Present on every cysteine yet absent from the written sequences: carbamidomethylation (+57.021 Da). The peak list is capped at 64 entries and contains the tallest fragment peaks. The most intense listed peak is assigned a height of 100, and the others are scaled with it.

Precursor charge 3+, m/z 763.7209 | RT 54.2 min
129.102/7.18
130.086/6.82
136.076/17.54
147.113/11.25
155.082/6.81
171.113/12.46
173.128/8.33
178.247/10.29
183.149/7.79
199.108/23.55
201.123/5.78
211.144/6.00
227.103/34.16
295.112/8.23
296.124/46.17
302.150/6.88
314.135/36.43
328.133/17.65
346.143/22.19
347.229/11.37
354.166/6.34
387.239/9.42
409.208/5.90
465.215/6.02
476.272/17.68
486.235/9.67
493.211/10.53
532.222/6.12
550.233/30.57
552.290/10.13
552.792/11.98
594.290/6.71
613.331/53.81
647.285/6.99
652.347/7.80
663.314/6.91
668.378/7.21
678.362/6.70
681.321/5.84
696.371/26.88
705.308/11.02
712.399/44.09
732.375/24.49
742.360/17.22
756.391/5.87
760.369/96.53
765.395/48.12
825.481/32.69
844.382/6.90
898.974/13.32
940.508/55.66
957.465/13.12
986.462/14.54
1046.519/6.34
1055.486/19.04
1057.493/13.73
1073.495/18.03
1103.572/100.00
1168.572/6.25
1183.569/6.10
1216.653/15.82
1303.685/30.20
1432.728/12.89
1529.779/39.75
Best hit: PTM[Oxidation]FGPLPESIYDIVHESLK
Posterior probability: 0.99
Close rivals: none close
Mods: oxidation on M3 | Chemical formula: C105H161N23O32S | Theoretical neutral mass: 2288.1399 Da | Mass error: +0.4 ppm | Share of listed intensity explained: 91%
Ions assigned: 129.102: y1-H2O | 130.086: y1-NH3 | 136.076: Imm-Y | 147.113: y1 | 155.082: int(GP) | 171.113: a2 | 173.128: int(SI-CO) | 183.149: int(PL-CO) | 199.108: b2 | 201.123: int(SI) | 211.144: int(PL) | 227.103: int(PE) | 295.112: int(M[Oxidation]F) | 296.124: int(PES-H2O) | 302.150: int(FGP) | 314.135: int(PES) | 328.133: b3-H2O | 346.143: b3 | 347.229: y3 | 465.215: a4 | 476.272: y4 | 486.235: b5-CH4SO | 493.211: b4 | 532.222: b5-H2O | 550.233: b5 | 552.290: y9++ | 552.792: y9++ M+1 | 613.331: y5 | 647.285: b6 | 652.347: y11++ | 696.371: b7-CH4SO | 705.308: int(PESIYD) | 712.399: y6 | 732.375: a7 | 742.360: b7-H2O | 756.391: y13-H2O++ | 760.369: b7 | 765.395: y13++ | 825.481: y7 | 898.974: y16++ | 940.508: y8 | 986.462: b9 | 1055.486: b10-H2O | 1073.495: b10 | 1103.572: y9 | 1168.572: b11-H2O | 1216.653: y10 | 1303.685: y11 | 1432.728: y12 | 1529.779: y13

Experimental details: Organism(s): Prevotella intermedia ATCC 25611 = DSM 20706. Sample conditions: strain: ATCC 25611. Proteolysis was carried out with trypsin. Mass spectrometer Orbitrap Fusion Lumos, fragmentation HCD.